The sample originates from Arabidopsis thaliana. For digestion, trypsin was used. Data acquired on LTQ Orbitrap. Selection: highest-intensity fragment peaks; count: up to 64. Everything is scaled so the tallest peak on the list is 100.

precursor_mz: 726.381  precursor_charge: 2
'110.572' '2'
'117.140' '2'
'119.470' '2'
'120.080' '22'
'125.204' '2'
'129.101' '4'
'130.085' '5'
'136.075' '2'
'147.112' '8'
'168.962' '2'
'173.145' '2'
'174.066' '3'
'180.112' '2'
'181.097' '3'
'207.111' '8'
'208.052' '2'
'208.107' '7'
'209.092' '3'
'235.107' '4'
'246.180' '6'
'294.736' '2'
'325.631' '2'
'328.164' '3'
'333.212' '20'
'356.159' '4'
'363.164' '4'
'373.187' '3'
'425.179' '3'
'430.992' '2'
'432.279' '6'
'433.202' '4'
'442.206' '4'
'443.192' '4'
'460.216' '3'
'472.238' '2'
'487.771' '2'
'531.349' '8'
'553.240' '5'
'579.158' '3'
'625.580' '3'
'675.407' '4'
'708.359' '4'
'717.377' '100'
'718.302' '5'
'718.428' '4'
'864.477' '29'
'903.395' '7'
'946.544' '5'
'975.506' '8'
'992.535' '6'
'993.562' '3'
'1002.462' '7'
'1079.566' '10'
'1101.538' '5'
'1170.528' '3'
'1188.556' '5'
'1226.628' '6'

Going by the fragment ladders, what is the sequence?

The neutral mass of the precursor (m/z 726.381, 2+) is 1450.747 Da.

y-ion ladder, read starting at the C-terminus, from H2O plus a proton (19.018):
y1 147.112: +128.094 = K
y2 246.180: +99.068 = V
y3 333.212: +87.032 = S
y4 432.279: +99.067 = V
y5 531.349: +99.070 = V
y 864.477: +333.128 = a gap consistent with F + W, or M(+15.99) + W
y 992.535: +128.058 = Q
y 1079.566: +87.031 = S
y 1226.628: +147.062 = F
Subtract the last y ion from the whole peptide (MH+): 225.13 = a gap consistent with P + Q

b series, reading in from the N-terminus, initial value a proton (1.007):
b 373.187: +372.180 = a gap (residues unknown)
b 460.216: +87.029 = S

The steps fix [gap 225.13]FSQ[gap 333.128]VVSVK, where a mass stands for residues that they leave open.

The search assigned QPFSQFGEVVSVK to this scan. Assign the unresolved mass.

225.13 Da is QP, whose residues add up to 225.111.
333.128 Da is FGE, whose residues add up to 333.132.
The peptide's calculated mass is 1450.746 Da.

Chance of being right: 99%
Fragment annotation: 120.08 [F immonium]; 129.10 [y1-H2O]; 130.09 [y1-NH3]; 147.11 [y1]; 207.11 [int FS-CO]; 208.11 [b2-H2O]; 209.09 [b2-NH3]; 235.11 [int FS]; 246.18 [y2]; 333.21 [y3]; 356.16 [b3-NH3]; 363.16 [int FSQ]; 373.19 [b3]; 432.28 [y4]; 433.20 [int FGEV]; 442.21 [b4-H2O]; 443.19 [b4-NH3]; 460.22 [b4]; 487.77 [y9-H2O^2+]; 531.35 [y5]; 717.38 [precursor-H2O^2+]; 864.48 [y8]; 903.40 [b8-H2O]; 975.51 [y9-NH3]; 992.54 [y9]; 1002.46 [b9-H2O]; 1079.57 [y10]; 1101.54 [b10-H2O]; 1188.56 [b11-H2O]; 1226.63 [y11]